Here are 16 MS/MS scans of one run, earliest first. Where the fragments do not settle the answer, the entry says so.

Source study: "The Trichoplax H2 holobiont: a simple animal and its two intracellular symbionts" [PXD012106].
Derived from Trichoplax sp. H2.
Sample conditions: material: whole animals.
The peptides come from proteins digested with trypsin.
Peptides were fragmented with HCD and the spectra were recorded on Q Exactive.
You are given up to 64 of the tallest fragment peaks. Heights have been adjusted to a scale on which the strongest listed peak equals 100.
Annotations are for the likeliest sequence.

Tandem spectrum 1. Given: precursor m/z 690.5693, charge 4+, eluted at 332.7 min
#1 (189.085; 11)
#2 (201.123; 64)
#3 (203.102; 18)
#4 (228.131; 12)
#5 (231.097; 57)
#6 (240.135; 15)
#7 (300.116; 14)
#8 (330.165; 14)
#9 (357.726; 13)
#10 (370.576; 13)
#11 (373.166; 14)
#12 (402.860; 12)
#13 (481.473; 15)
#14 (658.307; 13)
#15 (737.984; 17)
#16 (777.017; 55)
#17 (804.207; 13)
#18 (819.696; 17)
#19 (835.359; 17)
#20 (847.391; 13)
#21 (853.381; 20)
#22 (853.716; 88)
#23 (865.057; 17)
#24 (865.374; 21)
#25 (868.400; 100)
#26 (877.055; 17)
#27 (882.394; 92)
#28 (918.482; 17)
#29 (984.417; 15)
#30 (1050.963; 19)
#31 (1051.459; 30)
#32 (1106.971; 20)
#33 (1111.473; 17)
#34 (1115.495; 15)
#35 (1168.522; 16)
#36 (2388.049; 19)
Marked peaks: 868.400 y(8), 1111.473 y(10), 835.359 y(15)++, 1050.963 y(19)++, 819.696 y(22)+++, 853.381 y(23)+++, 882.394 y(24)+++, 201.123 b(2), 1168.522 b(22)++, 330.165 int. TEV, 853.716 y(23)+++ isotope, 1051.459 y(19)++ isotope
Proposed peptide: ISTEVQESSKDDAEKNEPSSSSFEK picked at isotope +1
Match confidence: 0.90
Cleavages seen: 8 of 24
Precursor neutral mass: 2758.248 Da (M+1 peak)
Residues the ladder does not order: E4-Q6, E7-K10, D11-K15, N16-E17, P18-S22, F23-K25

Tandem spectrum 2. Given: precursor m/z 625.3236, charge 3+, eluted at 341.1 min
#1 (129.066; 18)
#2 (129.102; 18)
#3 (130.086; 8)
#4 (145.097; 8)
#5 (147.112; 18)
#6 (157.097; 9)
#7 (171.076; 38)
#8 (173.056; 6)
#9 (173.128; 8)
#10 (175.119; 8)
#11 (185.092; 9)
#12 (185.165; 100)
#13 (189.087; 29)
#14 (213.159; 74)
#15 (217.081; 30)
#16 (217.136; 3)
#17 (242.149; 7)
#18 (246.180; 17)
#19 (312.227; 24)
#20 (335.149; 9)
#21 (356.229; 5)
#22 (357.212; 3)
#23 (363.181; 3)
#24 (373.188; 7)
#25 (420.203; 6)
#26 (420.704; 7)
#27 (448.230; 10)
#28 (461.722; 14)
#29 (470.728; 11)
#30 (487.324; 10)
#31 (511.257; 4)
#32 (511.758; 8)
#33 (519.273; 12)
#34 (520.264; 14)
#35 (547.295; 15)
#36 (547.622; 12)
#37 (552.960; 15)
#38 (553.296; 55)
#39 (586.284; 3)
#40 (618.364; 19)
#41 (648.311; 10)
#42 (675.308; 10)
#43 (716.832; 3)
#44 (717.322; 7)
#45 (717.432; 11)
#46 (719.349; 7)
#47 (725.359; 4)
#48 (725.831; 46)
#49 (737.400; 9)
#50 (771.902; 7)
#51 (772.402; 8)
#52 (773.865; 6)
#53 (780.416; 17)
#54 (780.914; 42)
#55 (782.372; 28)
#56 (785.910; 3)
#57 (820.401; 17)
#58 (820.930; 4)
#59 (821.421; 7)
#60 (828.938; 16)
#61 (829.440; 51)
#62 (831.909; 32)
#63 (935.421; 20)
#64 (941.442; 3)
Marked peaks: 147.112 y(1), 246.180 y(2), 487.324 y(4), 618.364 y(5), 717.432 y(6), 780.416 y(14)++, 828.938 y(15)++, 552.960 y(15)+++, 217.081 b(2), 941.442 b(9), 129.102 y(1)-H2O, 130.086 y(1)-NH3, 356.229 y(3)-H2O, 357.212 y(3)-NH3, 771.902 y(14)-NH3++, 189.087 a(2), 553.296 y(15)+++ isotope, 772.402 y(14)-NH3++ isotope, 780.914 y(14)++ isotope, 829.440 y(15)++ isotope
Proposed peptide: TDPSGRTPENTVMLQVK picked at isotope +1
Match confidence: 0.99
Cleavages seen: 8 of 16
Precursor neutral mass: 1872.949 Da (M+1 peak)
Residues the ladder does not order: T1-D2, S4-E9, N10-T11, L14-Q15

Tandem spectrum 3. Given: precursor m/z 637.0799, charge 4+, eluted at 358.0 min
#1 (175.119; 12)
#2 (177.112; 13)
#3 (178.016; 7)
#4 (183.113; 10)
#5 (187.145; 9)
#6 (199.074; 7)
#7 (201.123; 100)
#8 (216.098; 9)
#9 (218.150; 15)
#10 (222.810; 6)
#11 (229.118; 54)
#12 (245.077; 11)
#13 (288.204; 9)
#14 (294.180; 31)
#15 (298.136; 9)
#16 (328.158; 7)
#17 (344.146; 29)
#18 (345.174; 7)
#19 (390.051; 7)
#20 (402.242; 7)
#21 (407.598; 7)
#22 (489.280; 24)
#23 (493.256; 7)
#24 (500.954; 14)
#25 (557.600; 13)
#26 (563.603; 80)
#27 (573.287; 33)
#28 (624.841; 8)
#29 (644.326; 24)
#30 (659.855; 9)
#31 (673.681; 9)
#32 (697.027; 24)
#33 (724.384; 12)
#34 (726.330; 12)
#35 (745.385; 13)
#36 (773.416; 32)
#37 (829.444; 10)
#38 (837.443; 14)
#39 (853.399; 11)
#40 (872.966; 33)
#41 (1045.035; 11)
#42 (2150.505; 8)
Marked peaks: 218.150 y(2), 573.287 y(5), 644.326 y(6), 659.855 y(12)++, 773.416 y(14)++, 837.443 y(15)++, 872.966 y(16)++, 229.118 b(2), 344.146 b(3), 853.399 b(8)-H2O, 201.123 a(2), 216.098 int. SQ, 245.077 int. ED
Proposed peptide: VEDLSQQAQVQAAEKFKAPEEAK picked at isotope +1
Match confidence: 0.90
Cleavages seen: 9 of 22
Precursor neutral mass: 2544.290 Da (M+1 peak)
Residues the ladder does not order: V1-E2, L4-Q7, V10-Q11, A12-K17, P19-E21, A22-K23

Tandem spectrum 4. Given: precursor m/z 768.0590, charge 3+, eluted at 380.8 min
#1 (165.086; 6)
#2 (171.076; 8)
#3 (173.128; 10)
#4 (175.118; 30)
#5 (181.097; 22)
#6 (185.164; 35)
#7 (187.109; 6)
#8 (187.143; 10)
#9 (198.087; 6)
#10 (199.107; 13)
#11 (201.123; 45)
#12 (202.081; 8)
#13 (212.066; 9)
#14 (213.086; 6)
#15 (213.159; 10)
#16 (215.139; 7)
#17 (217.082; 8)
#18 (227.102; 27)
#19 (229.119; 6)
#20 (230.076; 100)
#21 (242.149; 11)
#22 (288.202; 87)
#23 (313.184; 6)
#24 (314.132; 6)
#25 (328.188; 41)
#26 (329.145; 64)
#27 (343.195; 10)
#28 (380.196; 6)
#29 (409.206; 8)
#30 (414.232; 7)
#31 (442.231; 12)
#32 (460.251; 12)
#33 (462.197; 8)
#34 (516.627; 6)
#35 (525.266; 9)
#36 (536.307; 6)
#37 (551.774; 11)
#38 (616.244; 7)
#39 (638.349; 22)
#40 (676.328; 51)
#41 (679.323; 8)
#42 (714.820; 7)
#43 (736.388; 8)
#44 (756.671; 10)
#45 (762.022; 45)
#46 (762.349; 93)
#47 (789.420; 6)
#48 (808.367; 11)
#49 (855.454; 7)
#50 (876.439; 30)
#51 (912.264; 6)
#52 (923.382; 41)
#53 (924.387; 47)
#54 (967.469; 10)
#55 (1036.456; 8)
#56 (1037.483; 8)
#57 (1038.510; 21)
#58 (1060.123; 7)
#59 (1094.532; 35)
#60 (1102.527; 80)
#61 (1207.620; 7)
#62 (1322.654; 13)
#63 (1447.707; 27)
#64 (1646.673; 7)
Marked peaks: 175.118 y(1), 288.202 y(2), 460.251 y(4), 676.328 y(6), 789.420 y(7), 876.439 y(8), 1102.527 y(10), 551.774 y(10)++, 1447.707 y(13), 230.076 b(2), 329.145 b(3), 442.231 b(4), 855.454 b(8), 212.066 b(2)-H2O, 525.266 b(5)-H2O, 638.349 b(6)-H2O, 202.081 a(2), 414.232 a(4), 173.128 int. SI-CO, 181.097 int. PT-H2O, 185.164 int. VI-CO, 187.143 int. IT-CO, 199.107 int. PT, 201.123 int. SI, 213.159 int. VI, 215.139 int. IT, 217.082 int. ES, 227.102 int. PE, 229.119 int. DI, 242.149 int. IQ, 313.184 int. IQA, 314.132 int. PES, 343.195 int. TIQ
Proposed peptide: DNVITIQAPTFPESISEGDIR
Match confidence: 0.99
Error: +2.7 ppm
Cleavages seen: 11 of 20
Precursor neutral mass: 2301.155 Da
Residues the ladder does not order: D1-N2, T5-A8, P9-F11, P12-E13, S16-E17, G18-D19

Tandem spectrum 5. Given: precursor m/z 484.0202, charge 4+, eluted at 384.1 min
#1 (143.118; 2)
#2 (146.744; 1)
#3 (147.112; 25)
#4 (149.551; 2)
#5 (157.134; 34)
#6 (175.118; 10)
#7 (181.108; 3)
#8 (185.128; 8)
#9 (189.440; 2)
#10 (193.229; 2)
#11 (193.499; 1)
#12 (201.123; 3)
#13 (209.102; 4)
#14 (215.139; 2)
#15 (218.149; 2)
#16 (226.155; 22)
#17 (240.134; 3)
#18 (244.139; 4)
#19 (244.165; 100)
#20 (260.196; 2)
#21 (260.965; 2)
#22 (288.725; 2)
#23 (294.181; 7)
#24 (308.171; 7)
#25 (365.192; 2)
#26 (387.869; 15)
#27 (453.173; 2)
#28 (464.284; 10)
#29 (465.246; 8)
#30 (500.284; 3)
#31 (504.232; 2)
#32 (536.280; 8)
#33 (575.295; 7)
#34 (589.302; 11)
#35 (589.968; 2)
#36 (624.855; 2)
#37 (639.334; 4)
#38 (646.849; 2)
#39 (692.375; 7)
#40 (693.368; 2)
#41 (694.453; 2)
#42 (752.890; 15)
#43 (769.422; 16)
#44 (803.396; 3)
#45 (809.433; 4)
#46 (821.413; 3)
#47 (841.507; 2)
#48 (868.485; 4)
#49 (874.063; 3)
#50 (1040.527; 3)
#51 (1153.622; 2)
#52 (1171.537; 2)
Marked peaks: 147.112 y(1), 244.165 y(2), 185.128 b(2), 769.422 b(7), 868.485 b(8), 1153.622 b(11), 226.155 y(2)-H2O, 157.134 a(2), 181.108 int. AH-CO, 209.102 int. AH, 308.171 int. VAH, 365.192 int. GVAH, 465.246 int. HVID
Proposed peptide: ALERLEGVEGVAHVIDPK picked at isotope +1
Match confidence: 0.85
Cleavages seen: 6 of 17
Precursor neutral mass: 1932.052 Da (M+1 peak)
Residues the ladder does not order: A1-L2, E3-G7, E9-V11, A12-D16

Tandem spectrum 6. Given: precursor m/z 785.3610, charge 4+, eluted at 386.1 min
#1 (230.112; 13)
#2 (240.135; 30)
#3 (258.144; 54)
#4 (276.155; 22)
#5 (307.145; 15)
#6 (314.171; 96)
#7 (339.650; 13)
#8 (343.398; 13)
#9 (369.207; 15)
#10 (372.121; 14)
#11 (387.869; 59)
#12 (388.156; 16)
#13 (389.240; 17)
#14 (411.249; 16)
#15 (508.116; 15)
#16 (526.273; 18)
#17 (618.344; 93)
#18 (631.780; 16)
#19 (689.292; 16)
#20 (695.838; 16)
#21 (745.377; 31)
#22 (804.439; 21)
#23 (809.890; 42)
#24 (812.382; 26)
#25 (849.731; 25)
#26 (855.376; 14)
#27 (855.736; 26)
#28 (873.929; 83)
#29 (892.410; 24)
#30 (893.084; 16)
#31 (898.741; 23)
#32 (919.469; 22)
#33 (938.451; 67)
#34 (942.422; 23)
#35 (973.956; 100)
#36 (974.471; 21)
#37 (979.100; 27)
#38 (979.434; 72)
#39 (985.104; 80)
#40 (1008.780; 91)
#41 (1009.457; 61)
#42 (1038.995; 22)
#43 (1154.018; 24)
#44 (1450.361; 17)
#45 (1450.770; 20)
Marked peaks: 276.155 y(2), 389.240 y(3), 618.344 y(5), 804.439 y(7), 919.469 y(8), 695.838 y(12)++, 745.377 y(13)++, 809.890 y(14)++, 873.929 y(15)++, 938.451 y(16)++, 973.956 y(17)++, 1154.018 y(20)++, 812.382 y(21)+++, 985.104 y(25)+++, 1008.780 y(26)+++, 314.171 b(3), 631.780 b(11)++, 258.144 y(2)-H2O, 230.112 int. TQ
Proposed peptide: LAEMEEKC(+57.02)AEAEQEVRDAEDSVTQLEK picked at isotope +1
Match confidence: 0.99
Cleavages seen: 16 of 26
Precursor neutral mass: 3137.415 Da (M+1 peak)
Residues the ladder does not order: M4-E6, C8-E10, R16-E19, S21-V22, T23-Q24, E26-K27

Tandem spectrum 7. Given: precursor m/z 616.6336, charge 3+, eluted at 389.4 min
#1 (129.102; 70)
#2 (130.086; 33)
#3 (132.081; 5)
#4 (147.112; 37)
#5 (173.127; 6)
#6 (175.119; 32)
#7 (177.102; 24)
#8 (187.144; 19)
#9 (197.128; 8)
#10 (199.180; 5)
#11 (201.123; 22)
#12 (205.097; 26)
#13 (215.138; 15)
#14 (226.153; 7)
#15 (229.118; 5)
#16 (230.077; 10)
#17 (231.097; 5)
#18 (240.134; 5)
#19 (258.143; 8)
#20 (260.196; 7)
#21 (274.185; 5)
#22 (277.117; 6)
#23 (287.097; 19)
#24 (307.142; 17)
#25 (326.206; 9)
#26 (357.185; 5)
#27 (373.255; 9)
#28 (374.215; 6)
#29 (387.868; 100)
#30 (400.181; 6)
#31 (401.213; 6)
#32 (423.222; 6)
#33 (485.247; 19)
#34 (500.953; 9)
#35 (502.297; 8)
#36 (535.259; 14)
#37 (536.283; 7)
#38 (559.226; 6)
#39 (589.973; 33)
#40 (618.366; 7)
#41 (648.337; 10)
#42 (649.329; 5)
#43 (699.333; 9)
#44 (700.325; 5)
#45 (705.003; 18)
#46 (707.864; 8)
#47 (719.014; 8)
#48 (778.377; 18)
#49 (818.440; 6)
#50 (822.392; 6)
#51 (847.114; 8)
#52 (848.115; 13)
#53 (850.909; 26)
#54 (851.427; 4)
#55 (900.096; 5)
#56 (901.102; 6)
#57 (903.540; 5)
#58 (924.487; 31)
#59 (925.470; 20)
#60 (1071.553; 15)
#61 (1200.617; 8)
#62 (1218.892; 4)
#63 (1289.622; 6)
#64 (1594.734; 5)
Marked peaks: 147.112 y(1), 423.222 y(3), 699.333 y(5), 924.487 y(7), 1071.553 y(8), 536.283 y(8)++, 707.864 y(11)++, 822.392 y(14)++, 850.909 y(15)++, 205.097 b(2), 129.102 y(1)-H2O, 130.086 y(1)-NH3, 258.143 y(2)-H2O, 177.102 a(2), 230.077 int. GGN(+0.98), 287.097 int. GGGN(+0.98), 649.329 int. PKFEF, 778.377 int. PKFEFE
Proposed peptide: FGGGN(+0.98)LTEFPKFEFEK
Match confidence: 0.90
Error: +0.7 ppm
Cleavages seen: 8 of 15
Precursor neutral mass: 1846.879 Da
Residues the ladder does not order: G3-N5, L6-E8, P10-K11, F12-E13, F14-E15

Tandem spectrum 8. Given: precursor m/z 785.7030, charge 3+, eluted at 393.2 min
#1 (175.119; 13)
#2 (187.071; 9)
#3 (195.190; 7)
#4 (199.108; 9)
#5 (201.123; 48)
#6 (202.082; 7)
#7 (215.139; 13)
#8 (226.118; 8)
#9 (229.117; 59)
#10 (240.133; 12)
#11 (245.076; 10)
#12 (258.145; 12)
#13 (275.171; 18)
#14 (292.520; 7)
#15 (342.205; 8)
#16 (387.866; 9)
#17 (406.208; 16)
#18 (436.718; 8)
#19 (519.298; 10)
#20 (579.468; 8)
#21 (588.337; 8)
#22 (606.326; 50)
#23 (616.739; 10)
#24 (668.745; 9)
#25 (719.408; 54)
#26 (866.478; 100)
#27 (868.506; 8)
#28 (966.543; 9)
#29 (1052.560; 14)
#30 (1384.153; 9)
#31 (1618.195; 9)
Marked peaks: 275.171 y(2), 406.208 y(3), 519.298 y(4), 606.326 y(5), 719.408 y(6), 866.478 y(7), 229.117 b(2), 342.205 b(3), 258.145 y(2)-NH3, 201.123 a(2), 187.071 int. EG, 215.139 int. IT, 245.076 int. DE
Proposed peptide: VEITDEDDEEGASVFISLMQK
Match confidence: 0.90
Error: +1.5 ppm
Cleavages seen: 8 of 20
Precursor neutral mass: 2354.087 Da
Residues the ladder does not order: V1-E2, T4-V14, Q20-K21

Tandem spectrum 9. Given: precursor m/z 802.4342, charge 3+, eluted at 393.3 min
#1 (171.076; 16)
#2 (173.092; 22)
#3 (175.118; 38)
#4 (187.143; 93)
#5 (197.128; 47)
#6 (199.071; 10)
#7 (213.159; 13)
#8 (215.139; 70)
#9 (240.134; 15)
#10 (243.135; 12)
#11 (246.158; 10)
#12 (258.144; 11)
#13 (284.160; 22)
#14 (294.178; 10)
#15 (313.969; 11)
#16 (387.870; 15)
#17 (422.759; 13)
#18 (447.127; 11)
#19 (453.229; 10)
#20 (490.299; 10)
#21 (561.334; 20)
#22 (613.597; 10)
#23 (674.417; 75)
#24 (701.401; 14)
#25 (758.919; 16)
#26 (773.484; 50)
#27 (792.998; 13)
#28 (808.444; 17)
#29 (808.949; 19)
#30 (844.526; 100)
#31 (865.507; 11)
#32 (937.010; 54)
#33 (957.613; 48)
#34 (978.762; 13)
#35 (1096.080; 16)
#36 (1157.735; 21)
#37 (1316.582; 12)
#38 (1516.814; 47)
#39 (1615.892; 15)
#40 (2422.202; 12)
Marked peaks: 490.299 y(4), 561.334 y(5), 674.417 y(6), 773.484 y(7), 844.526 y(8), 422.759 y(8)++, 957.613 y(9), 1157.735 y(11), 701.401 y(13)++, 1516.814 y(14), 758.919 y(14)++, 1615.892 y(15), 808.444 y(15)++, 937.010 y(18)++, 215.139 b(2), 197.128 b(2)-H2O, 284.160 b(3)-H2O, 1316.582 b(13)-H2O, 187.143 a(2), 213.159 int. LV, 240.134 int. GSL-H2O, 258.144 int. GSL, 808.949 y(15)++ isotope
Proposed peptide: LTSTEGSLVDDESLIAVLANTKK picked at isotope +1
Match confidence: 0.99
Cleavages seen: 12 of 22
Precursor neutral mass: 2404.281 Da (M+1 peak)
Residues the ladder does not order: L1-T2, S3-E5, G6-L8, D11-E12, S13-L14, N20-K23

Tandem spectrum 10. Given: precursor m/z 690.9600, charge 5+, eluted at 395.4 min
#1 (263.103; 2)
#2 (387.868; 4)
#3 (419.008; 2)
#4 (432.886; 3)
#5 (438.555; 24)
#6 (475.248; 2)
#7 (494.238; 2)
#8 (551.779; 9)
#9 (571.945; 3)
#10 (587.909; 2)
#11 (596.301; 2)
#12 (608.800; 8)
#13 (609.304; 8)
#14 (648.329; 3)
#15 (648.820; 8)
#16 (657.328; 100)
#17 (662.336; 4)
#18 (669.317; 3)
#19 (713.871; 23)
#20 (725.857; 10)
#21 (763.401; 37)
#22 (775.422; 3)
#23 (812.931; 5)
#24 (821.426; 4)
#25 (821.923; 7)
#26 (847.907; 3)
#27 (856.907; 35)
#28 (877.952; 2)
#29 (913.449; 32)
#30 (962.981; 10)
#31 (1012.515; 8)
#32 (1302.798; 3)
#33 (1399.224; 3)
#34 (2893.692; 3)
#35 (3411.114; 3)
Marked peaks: 551.779 y(11)++, 608.800 y(12)++, 657.328 y(13)++, 438.555 y(13)+++, 713.871 y(14)++, 763.401 y(15)++, 812.931 y(16)++, 669.317 b(12)++, 725.857 b(13)++, 856.907 b(15)++, 913.449 b(16)++, 609.304 b(16)+++, 962.981 b(17)++, 1012.515 b(18)++, 648.329 y(13)-H2O++, 648.820 y(13)-NH3++, 847.907 b(15)-H2O++, 263.103 int. FD
Proposed peptide: ITEELKDAHEGNIFDLVVLPNGEIVSGGGRDR picked at isotope +1
Match confidence: 0.90
Cleavages seen: 9 of 31
Precursor neutral mass: 3449.764 Da (M+1 peak)
Residues the ladder does not order: I1-N12, F14-D15, G22-R32

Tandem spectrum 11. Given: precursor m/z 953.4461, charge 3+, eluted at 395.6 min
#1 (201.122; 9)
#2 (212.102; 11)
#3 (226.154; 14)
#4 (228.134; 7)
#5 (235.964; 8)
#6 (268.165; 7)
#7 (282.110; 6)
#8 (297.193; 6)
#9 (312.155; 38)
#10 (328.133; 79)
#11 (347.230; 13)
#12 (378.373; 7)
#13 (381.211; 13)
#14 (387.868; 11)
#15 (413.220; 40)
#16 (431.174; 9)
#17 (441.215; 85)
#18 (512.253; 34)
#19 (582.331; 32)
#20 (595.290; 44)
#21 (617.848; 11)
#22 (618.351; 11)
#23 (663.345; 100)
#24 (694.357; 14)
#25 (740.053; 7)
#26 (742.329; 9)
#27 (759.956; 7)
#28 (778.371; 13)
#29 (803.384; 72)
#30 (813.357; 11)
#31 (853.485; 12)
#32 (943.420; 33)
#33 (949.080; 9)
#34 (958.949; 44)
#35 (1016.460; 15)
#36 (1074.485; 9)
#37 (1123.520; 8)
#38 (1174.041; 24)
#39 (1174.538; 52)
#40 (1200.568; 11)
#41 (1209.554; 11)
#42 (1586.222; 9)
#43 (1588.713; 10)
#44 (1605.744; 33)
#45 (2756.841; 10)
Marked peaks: 381.211 y(3), 663.345 y(6), 778.371 y(7), 1605.744 y(14), 803.384 y(14)++, 958.949 y(17)++, 1016.460 y(18)++, 1123.520 y(20)++, 1174.041 y(21)++, 1209.554 y(22)++, 328.133 b(3), 441.215 b(4), 512.253 b(5), 1588.713 y(14)-NH3, 1200.568 y(22)-H2O++, 595.290 b(6)-H2O, 694.357 b(7)-H2O, 413.220 a(4), 201.122 int. TV, 226.154 int. PK, 228.134 int. NL, 312.155 int. DPV, 431.174 int. TVDD, 1174.538 y(21)++ isotope
Proposed peptide: C(+39.99)LALATVDDPVDPKDMNLEDPANFSK
Match confidence: 0.40
Precursor neutral mass: 2857.316 Da

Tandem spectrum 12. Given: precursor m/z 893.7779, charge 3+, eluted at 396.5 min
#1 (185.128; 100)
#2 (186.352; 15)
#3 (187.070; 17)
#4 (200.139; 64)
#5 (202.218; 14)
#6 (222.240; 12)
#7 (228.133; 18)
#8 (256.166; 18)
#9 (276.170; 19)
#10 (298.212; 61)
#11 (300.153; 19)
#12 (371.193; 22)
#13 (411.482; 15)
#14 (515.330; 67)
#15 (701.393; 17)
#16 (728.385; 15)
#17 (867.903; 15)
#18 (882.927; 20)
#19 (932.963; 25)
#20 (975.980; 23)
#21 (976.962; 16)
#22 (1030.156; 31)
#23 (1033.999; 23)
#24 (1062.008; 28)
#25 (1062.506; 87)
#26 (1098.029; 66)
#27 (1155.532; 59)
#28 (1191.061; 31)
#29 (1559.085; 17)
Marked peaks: 515.330 y(5), 701.393 y(7), 882.927 y(16)++, 975.980 y(18)++, 1062.008 y(20)++, 185.128 b(2), 298.212 b(3), 228.133 int. GGI, 256.166 int. ALA, 300.153 int. LAD, 371.193 int. ALAD, 1062.506 y(20)++ isotope
Proposed peptide: LALADAGDSVEDANFVEKMADGGILR picked at isotope +2
Match confidence: 0.85
Competing matches: LALADAGDSVEDAN(+0.98)FVEKMADGGILR picked at isotope +1 - 0.05
The extra dalton could be deamidation or an isotope peak.
Cleavages seen: 7 of 25
Precursor neutral mass: 2678.312 Da (M+2 peak)
Residues the ladder does not order: L1-A2, A4-A6, G7-D8, S9-V10, E11-M19, A20-D21, G22-R26

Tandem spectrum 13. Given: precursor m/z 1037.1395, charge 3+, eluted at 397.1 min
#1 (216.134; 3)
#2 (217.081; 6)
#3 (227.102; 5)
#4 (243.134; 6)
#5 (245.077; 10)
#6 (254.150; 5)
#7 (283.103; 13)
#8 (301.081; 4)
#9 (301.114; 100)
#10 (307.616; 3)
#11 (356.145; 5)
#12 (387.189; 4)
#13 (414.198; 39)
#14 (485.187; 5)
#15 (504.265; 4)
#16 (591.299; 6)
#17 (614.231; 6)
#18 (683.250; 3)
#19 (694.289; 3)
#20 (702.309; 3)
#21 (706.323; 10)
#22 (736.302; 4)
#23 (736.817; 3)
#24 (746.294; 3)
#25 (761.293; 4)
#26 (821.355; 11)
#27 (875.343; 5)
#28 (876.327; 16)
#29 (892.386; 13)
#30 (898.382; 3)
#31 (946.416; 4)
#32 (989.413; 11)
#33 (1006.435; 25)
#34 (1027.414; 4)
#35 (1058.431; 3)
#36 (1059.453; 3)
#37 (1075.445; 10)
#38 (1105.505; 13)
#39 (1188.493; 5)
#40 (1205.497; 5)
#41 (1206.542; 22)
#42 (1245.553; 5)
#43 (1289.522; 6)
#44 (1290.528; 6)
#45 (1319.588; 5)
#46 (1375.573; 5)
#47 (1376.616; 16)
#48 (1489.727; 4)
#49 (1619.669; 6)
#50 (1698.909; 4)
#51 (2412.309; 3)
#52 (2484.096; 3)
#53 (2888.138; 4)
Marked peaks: 504.265 y(4), 591.299 y(5), 706.323 y(6), 821.355 y(7), 892.386 y(8), 1006.435 y(9), 1105.505 y(10), 1206.542 y(11), 1489.727 y(14), 301.114 b(3), 414.198 b(4), 898.382 b(8), 1027.414 b(9), 1289.522 b(11), 243.134 y(2)-H2O, 989.413 y(9)-NH3, 283.103 b(3)-H2O, 216.134 int. SK, 217.081 int. SE, 227.102 int. PE, 245.077 int. DE, 356.145 int. PEE, 387.189 int. SELG, 485.187 int. PEEE, 614.231 int. PEEEE, 761.293 int. PEEEEF, 1290.528 b(11) isotope
Proposed peptide: DGQLPEEEEFDLSELGITVNADDSKDEL picked at isotope +2
Match confidence: 0.99
Cleavages seen: 14 of 27
Precursor neutral mass: 3108.397 Da (M+2 peak)
Residues the ladder does not order: D1-Q3, P5-E8, F10-D11, L12-E14, L15-I17, K25-L28

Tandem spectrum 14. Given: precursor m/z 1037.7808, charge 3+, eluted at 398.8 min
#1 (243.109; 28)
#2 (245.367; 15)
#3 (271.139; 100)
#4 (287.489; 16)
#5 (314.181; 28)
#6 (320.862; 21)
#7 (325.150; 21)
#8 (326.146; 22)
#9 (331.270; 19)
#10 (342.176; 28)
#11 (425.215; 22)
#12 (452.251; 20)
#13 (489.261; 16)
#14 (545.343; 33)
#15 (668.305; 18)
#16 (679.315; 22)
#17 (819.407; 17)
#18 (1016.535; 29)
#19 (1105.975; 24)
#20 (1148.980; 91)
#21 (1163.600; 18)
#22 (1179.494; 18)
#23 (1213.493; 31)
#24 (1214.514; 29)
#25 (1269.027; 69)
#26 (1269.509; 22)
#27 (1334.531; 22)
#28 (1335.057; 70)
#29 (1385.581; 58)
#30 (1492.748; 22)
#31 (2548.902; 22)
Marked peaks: 1213.493 y(10), 243.109 b(2), 1163.600 b(9)
Proposed peptide: QNDNFRKFILEN(+0.98)C(+57.02)GC(+57.02)NDSQAC(+57.02)PFM(+15.99)K picked at isotope +1
Match confidence: 0.40
Competing matches: QNDNFRKFILENC(+57.02)GC(+57.02)N(+0.98)DSQAC(+57.02)PFM(+15.99)K picked at isotope +1 - 0.10
Precursor neutral mass: 3110.321 Da (M+1 peak)

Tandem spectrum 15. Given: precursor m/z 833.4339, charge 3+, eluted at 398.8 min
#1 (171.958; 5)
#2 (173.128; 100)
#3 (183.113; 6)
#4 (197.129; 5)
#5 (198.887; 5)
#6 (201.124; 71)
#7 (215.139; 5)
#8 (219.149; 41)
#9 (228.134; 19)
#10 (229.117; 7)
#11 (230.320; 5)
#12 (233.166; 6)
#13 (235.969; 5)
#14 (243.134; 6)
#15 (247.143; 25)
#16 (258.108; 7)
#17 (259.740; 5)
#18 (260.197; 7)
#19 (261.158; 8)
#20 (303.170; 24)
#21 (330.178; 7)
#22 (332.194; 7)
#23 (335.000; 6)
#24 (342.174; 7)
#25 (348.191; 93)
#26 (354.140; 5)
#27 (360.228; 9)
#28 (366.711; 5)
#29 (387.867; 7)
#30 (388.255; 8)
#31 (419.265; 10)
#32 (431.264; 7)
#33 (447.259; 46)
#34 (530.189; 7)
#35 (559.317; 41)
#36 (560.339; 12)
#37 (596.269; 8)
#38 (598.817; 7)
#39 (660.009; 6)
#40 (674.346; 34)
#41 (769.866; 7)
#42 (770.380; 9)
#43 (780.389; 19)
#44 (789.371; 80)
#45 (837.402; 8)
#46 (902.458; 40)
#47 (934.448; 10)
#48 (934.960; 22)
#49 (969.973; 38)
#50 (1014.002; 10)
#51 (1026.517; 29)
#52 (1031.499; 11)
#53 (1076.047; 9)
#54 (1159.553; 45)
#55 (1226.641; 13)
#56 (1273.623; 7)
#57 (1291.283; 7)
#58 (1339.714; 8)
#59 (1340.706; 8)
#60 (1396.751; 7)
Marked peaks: 260.197 y(2), 388.255 y(3), 559.317 y(5), 674.346 y(6), 789.371 y(7), 902.458 y(8), 1031.499 y(9), 1159.553 y(11), 769.866 y(14)++, 934.448 y(17)++, 969.973 y(18)++, 1026.517 y(19)++, 1076.047 y(20)++, 201.124 b(2), 348.191 b(3), 447.259 b(4), 560.339 b(5), 1226.641 b(11), 1339.714 b(12), 1396.751 b(13), 183.113 b(2)-H2O, 330.178 b(3)-H2O, 173.128 a(2), 419.265 a(4), 215.139 int. IE-CO, 219.149 int. FV-CO, 229.117 int. LD, 233.166 int. LF-CO, 243.134 int. IE, 247.143 int. FV, 258.108 int. GAE, 261.158 int. LF, 354.140 int. ESH, 360.228 int. LFV, 431.264 int. FVLA
Proposed peptide: SLFVLAIESHELGAELDDGNQIK
Match confidence: 0.75
Precursor neutral mass: 2497.280 Da

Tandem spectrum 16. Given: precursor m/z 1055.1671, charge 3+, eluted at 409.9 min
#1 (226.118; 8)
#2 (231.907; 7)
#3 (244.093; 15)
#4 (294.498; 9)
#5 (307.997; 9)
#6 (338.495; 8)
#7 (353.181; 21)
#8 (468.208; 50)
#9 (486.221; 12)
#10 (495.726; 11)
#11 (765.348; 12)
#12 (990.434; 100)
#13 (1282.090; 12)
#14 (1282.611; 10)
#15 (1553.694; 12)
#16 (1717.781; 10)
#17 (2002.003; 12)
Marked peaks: 990.434 y(9), 495.726 y(9)++, 1282.090 y(22)++, 486.221 b(4), 353.181 b(3)-H2O, 468.208 b(4)-H2O, 226.118 int. PQ, 244.093 int. QD
Proposed peptide: ELQDIC(+57.02)DDVLDLLDKC(+57.02)LIPQATDDESK picked at isotope +2
Match confidence: 0.60
Precursor neutral mass: 3162.479 Da (M+2 peak)